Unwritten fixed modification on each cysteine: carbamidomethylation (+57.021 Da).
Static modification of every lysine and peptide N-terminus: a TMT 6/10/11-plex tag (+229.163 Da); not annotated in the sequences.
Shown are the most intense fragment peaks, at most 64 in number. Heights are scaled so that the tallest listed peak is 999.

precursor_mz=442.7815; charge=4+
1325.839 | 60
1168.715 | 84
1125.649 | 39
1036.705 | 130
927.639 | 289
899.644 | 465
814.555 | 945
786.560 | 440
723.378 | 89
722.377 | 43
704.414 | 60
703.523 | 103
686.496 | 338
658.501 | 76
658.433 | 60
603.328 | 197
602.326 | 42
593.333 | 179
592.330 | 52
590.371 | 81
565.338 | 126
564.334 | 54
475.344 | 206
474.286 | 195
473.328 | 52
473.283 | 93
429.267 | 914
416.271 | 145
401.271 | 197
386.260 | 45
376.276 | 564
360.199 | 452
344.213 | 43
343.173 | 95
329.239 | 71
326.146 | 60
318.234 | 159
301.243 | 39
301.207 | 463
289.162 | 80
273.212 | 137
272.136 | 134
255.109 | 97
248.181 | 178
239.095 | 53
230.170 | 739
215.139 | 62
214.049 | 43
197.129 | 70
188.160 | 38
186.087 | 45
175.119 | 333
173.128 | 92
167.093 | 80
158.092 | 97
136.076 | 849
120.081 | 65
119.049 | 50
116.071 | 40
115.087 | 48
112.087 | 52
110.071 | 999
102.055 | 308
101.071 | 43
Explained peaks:
- y1, 376.276
- y2, 475.344
- y3, 590.371
- y4, 704.414
- b1, 329.239
- b2, 686.496
- b3, 814.555
- b4, 927.639
- a1, 301.243
- a2, 658.501
- a3, 786.560
- a4, 899.644
- immonium Q, 101.071
- immonium H, 110.071
- tag ion, 230.170
Sequences that fit:
1. VKQIHNDVK [99%]
Chemical formula: C71[13C]12H141N18[15N]3O20; Monoisotopic mass: 1767.0975 Da; Matched intensity: 43%; Cleavages seen: 8 of 8; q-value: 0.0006; Protein's organism: Homo sapiens; Neutral mass: 1767.097 Da; Residues the ladder does not order: none

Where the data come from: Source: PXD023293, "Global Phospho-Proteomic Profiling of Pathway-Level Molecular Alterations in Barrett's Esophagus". Sample from Homo sapiens. Sample conditions: material: esophageal biopsy; multiplexed: Barrett's esophagus, paired adjacent normal and non-Barrett's control biopsies. Cleaved with trypsin. The measurements were made on Q Exactive HF-X. Fragment m/z values are singly charged equivalents where a charge could be assigned, and as recorded otherwise.